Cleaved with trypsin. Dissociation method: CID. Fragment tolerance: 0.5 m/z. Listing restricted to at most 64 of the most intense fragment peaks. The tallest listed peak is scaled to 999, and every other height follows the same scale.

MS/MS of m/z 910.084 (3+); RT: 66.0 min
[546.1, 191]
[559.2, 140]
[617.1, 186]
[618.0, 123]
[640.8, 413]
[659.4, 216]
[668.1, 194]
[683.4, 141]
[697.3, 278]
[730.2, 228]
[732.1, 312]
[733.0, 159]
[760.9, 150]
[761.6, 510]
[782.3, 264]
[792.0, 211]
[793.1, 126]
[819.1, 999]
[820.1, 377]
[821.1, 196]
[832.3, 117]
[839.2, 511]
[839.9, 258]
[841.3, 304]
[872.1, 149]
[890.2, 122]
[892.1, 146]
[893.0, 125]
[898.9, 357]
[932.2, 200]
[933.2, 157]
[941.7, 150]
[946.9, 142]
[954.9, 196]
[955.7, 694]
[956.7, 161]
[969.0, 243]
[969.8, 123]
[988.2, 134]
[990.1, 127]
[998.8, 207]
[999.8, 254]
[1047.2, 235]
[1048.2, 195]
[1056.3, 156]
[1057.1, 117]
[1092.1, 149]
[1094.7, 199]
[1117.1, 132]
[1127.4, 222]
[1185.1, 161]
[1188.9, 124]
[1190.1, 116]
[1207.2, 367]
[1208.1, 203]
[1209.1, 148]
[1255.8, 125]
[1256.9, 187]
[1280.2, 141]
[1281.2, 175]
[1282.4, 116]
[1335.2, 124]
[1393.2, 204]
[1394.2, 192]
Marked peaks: y6 (546.1), y7 (617.1), y8 (732.1), y9 (819.1), y10 (932.2), y12 (1207.2), y13^2 (668.1), y18^2 (969.0), y20^2 (1094.7), b7 (792.0), b9 (988.2), b11^2 (640.8), b12^2 (697.3), b13^2 (761.6), b14^2 (841.3), b15^2 (898.9), b16^2 (955.7), b17^2 (998.8), b18^2 (1056.3), b20^2 (1127.4), b21^2 (1185.1), b23^2 (1255.8), b8-17 (872.1), y11 or b18-18^2 (1047.2), y23^2 or b11 (1280.2), y8 isotope (733.0), b7 isotope (793.1), y9 isotope (820.1), y12 isotope (1208.1)
Best candidate: PAWNADHPVEYIQC(cam)DISDAADAAAK
Confidence in the match: confident
Chemical formula: C118H174N32O41S; Matched intensity: 57%; Backbone bonds with an ion: 15 of 24; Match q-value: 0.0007; Measured neutral mass: 2727.230 Da; Order not shown by the fragments: P1-A5, D6-H7, P8-V9, E10-Y11, A24-K25